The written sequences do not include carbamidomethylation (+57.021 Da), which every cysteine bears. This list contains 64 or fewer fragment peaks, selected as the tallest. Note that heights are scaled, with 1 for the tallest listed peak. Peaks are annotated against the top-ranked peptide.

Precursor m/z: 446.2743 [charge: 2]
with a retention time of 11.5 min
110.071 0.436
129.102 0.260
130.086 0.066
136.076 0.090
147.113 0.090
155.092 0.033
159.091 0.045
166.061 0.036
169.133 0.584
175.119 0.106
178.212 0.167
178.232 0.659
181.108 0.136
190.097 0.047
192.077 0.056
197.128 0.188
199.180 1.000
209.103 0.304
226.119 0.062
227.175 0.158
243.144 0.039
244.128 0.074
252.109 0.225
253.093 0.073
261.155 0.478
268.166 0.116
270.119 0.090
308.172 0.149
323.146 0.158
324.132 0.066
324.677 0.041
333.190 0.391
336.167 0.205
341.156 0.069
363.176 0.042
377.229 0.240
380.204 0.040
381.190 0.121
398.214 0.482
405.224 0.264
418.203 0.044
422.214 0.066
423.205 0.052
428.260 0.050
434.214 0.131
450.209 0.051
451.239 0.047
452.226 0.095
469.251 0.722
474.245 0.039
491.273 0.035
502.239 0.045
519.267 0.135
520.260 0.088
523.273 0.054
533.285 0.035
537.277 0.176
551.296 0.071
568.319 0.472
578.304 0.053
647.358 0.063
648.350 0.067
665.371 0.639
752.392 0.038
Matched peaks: 110.07 = H immonium, 129.10 = y1-H2O, 130.09 = y1-NH3, 147.11 = y1, 169.13 = int PV-CO, 181.11 = int AH-CO, 197.13 = int PV, 199.18 = a2, 209.10 = int AH, 227.18 = b2, 243.14 = y2-H2O, 244.13 = y2-NH3, 252.11 = int HN, 261.16 = y2, 268.17 = int PVA, 308.17 = int VAH, 323.15 = int AHN, 324.68 = y6-NH3++, 333.19 = y6++, 380.20 = y3-H2O, 381.19 = y3-NH3, 398.21 = y3, 405.22 = int PVAH, 422.21 = int VAHN, 451.24 = y4-H2O, 452.23 = y4-NH3, 469.25 = y4, 519.27 = int PVAHN, 551.30 = y5-NH3, 568.32 = y5, 648.35 = y6-NH3, 665.37 = y6
Top hit: ILPVAHNK
Confidence: confident
Mods: none; Monoisotopic mass: 890.5338 Da; Precursor error: +0.3 ppm; Intensity explained: 73%; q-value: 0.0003; Neutral mass: 890.534 Da; Residues the ladder does not order: none

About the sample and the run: In terms of species, the sample is from Arabidopsis thaliana. Proteolysis: trypsin. Fragment ions were generated by HCD.